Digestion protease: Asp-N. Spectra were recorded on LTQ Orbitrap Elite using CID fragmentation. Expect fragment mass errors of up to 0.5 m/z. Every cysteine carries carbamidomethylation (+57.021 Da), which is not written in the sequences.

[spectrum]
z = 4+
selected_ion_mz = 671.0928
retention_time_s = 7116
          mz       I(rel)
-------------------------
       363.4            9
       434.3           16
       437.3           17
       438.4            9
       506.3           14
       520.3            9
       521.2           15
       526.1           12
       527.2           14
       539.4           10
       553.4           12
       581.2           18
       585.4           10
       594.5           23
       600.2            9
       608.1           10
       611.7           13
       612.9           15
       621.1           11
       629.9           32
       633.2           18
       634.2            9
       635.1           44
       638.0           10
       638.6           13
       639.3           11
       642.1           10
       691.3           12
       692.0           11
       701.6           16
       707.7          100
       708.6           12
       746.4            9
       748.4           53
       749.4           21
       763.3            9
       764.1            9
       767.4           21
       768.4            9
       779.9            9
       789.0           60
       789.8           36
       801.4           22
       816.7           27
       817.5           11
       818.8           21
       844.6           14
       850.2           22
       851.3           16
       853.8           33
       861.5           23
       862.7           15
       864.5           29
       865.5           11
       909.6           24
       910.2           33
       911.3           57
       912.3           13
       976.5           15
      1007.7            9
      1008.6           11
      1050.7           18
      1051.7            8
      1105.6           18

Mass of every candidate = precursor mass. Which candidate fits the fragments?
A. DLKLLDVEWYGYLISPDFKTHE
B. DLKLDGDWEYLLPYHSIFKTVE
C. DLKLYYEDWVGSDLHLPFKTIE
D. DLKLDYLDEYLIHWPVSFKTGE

The answer is D.

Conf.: 99%
Fragment ions:
m/z 434.3: y4
m/z 553.4: b9 2+
m/z 581.2: y5
m/z 585.4: b5
m/z 635.1: b10 2+
m/z 691.3: b11 2+
m/z 707.7: y12 2+
m/z 748.4: b6
m/z 767.4: y7
m/z 768.4: y7 isotope
m/z 789.0: y13 2+
m/z 816.7: b13 2+
m/z 853.8: y14 2+
m/z 861.5: b7
m/z 862.7: b7 isotope
m/z 864.5: y8
m/z 865.5: y8 isotope
m/z 909.6: b14 2+
m/z 911.3: y15 2+
m/z 976.5: b8
m/z 1007.7: b16 2+
m/z 1050.7: y9
m/z 1051.7: y9 isotope
m/z 1105.6: b9